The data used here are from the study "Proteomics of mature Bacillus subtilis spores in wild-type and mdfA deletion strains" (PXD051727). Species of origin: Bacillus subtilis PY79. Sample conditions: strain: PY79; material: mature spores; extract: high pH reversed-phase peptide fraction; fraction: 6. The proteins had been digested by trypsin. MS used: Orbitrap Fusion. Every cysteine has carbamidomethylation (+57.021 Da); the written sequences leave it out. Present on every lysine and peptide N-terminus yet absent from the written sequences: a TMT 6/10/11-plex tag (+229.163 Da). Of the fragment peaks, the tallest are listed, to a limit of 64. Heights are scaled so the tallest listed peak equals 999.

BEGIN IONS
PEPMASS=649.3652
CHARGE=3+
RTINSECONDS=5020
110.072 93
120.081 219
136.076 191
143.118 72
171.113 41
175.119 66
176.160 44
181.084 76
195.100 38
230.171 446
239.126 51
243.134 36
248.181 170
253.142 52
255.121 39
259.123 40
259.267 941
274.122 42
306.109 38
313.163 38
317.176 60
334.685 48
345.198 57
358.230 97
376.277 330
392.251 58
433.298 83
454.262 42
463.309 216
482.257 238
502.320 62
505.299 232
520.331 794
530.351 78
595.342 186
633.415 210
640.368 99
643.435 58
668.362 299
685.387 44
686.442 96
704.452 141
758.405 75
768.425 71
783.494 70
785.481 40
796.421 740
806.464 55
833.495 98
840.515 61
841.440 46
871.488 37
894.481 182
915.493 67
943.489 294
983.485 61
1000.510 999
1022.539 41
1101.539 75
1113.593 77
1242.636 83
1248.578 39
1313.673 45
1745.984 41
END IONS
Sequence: QFYQFGIEAIGSK, probability 99%
Molecular formula: C86[13C]8H142N18[15N]2O24
Precursor mass error: +1.2 ppm
Explained intensity: 64%
Cleavages seen: 12 of 12
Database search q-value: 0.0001
Protein: Histidine--tRNA ligase (hisS, O32039)
Residues: 124-136
Observed mass: 1945.074 Da
Annotated peaks: y1+ 376.277, y2+ 463.309, y3+ 520.331, y4+ 633.415, y5+ 704.452, y6+ 833.495, b1+ 358.230, b2+ 505.299, b3+ 668.362, b4+ 796.421, b5+ 943.489, b6+ 1000.510, b7+ 1113.593, b8+ 1242.636, b9+ 1313.673, y3-H2O+ 502.320, y5-H2O+ 686.442, b6-NH3+ 983.485, a3+ 640.368, a4+ 768.425, a5+ 915.493, internal GI-CO 143.118, internal GI 171.113, internal IE 243.134, Imm-F 120.081, Imm-Y 136.076, intact tag 230.171